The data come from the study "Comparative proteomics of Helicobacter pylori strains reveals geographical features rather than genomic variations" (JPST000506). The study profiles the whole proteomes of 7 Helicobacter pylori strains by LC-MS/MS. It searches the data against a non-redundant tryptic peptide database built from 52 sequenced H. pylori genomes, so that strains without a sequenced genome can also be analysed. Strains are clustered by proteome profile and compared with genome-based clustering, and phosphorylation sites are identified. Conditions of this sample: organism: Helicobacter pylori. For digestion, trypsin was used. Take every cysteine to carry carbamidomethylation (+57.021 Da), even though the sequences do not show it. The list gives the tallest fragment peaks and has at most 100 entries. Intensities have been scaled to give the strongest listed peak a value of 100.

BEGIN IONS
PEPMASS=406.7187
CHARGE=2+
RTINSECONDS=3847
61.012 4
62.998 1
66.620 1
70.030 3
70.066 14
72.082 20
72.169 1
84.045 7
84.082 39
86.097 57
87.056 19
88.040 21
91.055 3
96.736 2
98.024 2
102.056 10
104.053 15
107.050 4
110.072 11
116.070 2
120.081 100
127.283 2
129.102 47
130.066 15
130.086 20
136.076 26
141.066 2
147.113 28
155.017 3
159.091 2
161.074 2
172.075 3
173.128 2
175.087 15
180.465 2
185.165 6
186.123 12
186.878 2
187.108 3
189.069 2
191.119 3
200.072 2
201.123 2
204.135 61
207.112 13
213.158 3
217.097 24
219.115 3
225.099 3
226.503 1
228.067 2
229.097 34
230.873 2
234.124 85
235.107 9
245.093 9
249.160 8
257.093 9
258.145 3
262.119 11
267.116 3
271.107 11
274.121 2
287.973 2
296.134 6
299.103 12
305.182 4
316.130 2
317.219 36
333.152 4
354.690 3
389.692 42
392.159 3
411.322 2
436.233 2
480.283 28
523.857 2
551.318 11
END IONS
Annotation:
- 120.081: immonium F
- 234.124: a2
- 204.135: y2
- 86.097: immonium L/I
- 129.102: y1-H2O
- 84.082: immonium K-NH3
- 317.219: y3
- 147.113: y1
- 480.283: y4
- 136.076: immonium Y
- 130.086: y1-NH3
- 87.056: a1
- 207.112: internal-AY-CO
- 186.123: y2-H2O
- 262.119: b2
- 551.318: y5
- 245.093: b2-NH3
- 235.107: internal-AY
- 191.119: internal-FA-CO
- 187.108: y2-NH3
- 219.115: internal-FA
- 316.130: b3-NH3
First choice: NFAYLGK, probability 0.99
Modifications: none
Elemental formula: C39H57N9O10
Share of listed intensity explained: 63%